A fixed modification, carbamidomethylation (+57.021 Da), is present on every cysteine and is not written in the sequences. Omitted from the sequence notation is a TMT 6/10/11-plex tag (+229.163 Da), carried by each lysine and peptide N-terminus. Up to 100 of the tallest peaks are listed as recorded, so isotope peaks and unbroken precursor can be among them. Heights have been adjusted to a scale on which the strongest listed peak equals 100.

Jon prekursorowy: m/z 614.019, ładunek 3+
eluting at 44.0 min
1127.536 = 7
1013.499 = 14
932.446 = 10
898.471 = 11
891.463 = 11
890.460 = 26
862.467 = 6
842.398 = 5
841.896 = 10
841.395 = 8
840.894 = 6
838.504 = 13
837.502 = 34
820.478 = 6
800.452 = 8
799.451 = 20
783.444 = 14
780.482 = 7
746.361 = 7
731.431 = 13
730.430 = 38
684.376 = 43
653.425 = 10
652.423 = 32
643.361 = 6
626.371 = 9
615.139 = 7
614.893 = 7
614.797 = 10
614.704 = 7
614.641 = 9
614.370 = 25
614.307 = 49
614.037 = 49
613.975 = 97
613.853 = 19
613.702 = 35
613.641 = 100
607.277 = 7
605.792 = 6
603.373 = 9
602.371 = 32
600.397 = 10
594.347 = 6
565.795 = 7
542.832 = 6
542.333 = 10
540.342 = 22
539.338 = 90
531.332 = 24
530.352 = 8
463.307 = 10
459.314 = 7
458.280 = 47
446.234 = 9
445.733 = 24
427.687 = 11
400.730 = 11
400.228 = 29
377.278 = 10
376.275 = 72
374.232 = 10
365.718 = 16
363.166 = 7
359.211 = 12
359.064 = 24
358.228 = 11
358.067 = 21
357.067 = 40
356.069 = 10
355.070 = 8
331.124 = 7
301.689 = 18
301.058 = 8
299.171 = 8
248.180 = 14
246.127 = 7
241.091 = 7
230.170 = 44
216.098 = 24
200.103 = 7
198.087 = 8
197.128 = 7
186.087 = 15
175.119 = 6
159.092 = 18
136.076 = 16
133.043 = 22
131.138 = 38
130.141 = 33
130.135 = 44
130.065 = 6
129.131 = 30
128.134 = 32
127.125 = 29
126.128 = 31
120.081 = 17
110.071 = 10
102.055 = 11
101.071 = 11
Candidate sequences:
  STLAQCIGQLYK: 99%
Chemical formula: C76[13C]8H140N18[15N]2O23S
Share of listed intensity explained: 41%
Bond coverage: 9 of 11
Order not fixed by the main ion series: S1-L3
Ion assignments: imm. Q at 101.071, reporter at 126.128, reporter at 127.125, reporter at 128.134, reporter at 129.131, reporter at 130.135, reporter at 130.141, reporter at 131.138, imm. C(cam) at 133.043, imm. Y at 136.076, whole tag at 230.170, IGQ internal at 299.171, y1 at 376.275, y1 13C at 377.278, b3 at 531.332, y2 at 539.338, y2 13C at 540.342, b4 at 602.371, b4 13C at 603.373, y3 at 652.423, y3 13C at 653.425, b5 at 730.430, b5 13C at 731.431, y4 at 780.482, y5-NH3 at 820.478, y5 at 837.502, y5 13C at 838.504, a6 at 862.467, b6 at 890.460, b6 13C at 891.463

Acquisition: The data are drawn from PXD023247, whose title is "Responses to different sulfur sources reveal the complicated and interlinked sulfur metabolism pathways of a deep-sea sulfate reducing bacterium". In terms of species, the sample is from Oceanidesulfovibrio marinus. Recorded for this sample: run type: fraction series; strain: CS1; material: cells. The digest was prepared with trypsin. Instrument and fragmentation method: Q Exactive Plus, HCD.